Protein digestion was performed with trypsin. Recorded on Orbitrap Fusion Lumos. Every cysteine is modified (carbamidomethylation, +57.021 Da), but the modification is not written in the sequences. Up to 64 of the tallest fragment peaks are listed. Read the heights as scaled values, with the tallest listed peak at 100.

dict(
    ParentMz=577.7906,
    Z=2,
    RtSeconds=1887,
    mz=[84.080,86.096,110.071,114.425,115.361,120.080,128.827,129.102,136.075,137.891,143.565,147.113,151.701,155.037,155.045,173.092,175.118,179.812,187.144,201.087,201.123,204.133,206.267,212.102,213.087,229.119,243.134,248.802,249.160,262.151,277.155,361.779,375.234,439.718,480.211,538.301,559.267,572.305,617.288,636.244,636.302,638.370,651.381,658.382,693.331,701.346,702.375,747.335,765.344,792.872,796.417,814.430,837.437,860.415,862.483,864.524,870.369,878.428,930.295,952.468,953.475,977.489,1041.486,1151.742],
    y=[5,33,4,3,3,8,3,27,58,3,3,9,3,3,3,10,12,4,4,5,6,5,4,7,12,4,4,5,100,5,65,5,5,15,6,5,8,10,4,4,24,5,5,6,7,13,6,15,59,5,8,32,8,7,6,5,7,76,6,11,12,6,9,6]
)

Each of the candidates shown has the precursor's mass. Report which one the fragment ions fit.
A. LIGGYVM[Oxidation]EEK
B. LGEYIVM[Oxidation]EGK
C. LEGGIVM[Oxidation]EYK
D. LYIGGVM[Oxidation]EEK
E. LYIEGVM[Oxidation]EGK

LYIEGVM[Oxidation]EGK, choice E. How many b and y ions match? 2 for A, 4 for B, 3 for C, 6 for D and 9 for E.

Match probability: 0.99
Identified fragments:
84.08: immonium K-NH3
86.10: immonium L/I
129.10: y1-H2O
136.08: immonium Y
147.11: y1
204.13: y2
243.13: IE internal
249.16: a2
277.16: b2
439.72: y8 2+
480.21: y4
572.31: y6-CH4SO
636.30: y6
701.35: y7-CH4SO
747.34: y7-H2O
765.34: y7
814.43: y8-CH4SO
860.42: y8-H2O
878.43: y8
977.49: y9-CH4SO
1041.49: y9
Likely also present: AEDGELYISR (2+), giving y1 175.12, b2 201.09, y2 262.15, y3 375.23, y4 538.30, y5 651.38, y8 952.47